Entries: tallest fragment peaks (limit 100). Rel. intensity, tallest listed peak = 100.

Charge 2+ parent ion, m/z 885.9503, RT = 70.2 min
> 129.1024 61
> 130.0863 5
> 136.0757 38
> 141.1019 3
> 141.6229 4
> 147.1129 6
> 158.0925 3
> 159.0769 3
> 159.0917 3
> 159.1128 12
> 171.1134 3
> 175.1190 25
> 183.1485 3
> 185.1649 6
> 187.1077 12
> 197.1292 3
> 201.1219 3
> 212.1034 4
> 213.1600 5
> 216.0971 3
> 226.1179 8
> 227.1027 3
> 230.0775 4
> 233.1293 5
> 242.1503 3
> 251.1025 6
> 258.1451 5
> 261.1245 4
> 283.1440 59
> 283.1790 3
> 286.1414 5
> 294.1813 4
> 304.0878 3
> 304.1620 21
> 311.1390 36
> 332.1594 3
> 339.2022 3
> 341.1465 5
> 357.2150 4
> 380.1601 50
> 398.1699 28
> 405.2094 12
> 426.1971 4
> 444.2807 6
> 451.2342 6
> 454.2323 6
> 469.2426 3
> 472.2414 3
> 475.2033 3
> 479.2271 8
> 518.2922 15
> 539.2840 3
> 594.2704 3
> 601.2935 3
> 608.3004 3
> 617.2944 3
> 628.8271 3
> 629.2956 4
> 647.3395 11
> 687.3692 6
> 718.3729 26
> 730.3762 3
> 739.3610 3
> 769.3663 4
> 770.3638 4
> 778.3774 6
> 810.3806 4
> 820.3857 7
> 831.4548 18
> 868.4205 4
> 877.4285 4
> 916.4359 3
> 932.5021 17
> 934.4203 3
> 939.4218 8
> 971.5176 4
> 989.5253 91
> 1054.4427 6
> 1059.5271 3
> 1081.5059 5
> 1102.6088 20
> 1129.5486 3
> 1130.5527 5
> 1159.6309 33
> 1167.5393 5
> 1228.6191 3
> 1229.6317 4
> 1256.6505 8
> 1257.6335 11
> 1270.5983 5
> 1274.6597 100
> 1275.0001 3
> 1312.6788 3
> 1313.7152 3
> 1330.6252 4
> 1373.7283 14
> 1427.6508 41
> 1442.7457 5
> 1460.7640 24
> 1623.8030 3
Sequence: FYSVN(+0.98)GIGTIAEITER
Confidence: 0.99
Close rivals: none
Formula: C79H123N19O27
Monoisotopic mass: 1769.8836 Da
Precursor error: +1.4 ppm
Bonds covered: 14 of 15
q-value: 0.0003
Precursor neutral mass: 1769.886 Da
Annotation: 175.1190 y1, 304.1620 y2, 405.2094 y3, 518.2922 y4, 647.3395 y5, 718.3729 y6, 831.4548 y7, 932.5021 y8, 989.5253 y9, 1102.6088 y10, 1159.6309 y11, 1274.6597 y12, 1373.7283 y13, 687.3692 y13 2+, 1460.7640 y14, 311.1390 b2, 398.1699 b3, 158.0925 y1-NH3, 971.5176 y9-H2O, 1256.6505 y12-H2O, 1257.6335 y12-NH3, 628.8271 y12-H2O 2+, 1442.7457 y14-H2O, 380.1601 b3-H2O, 479.2271 b4-H2O, 283.1440 a2, 877.4285 prec-NH3 2+, 159.0769 int. GT, 159.1128 int. SV-CO, 171.1134 int. GI, 187.1077 int. SV, 251.1025 int. YS, 286.1414 int. N(+0.98)GI, 136.0757 Imm-Y

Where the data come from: Material from Maribacter sp. MAR_2009_72 was analysed. Sample conditions: strain: MAR_2009_72 (DSM 29384); material: cells; medium: HaHa_100V with 0.3 g/L casamino acids; treatment: galactose; dose: 2 g/L; time: harvest at OD600 0.25. The peptides result from digestion with trypsin. The mass spectrometer used was Q Exactive HF, with HCD as the fragmentation method.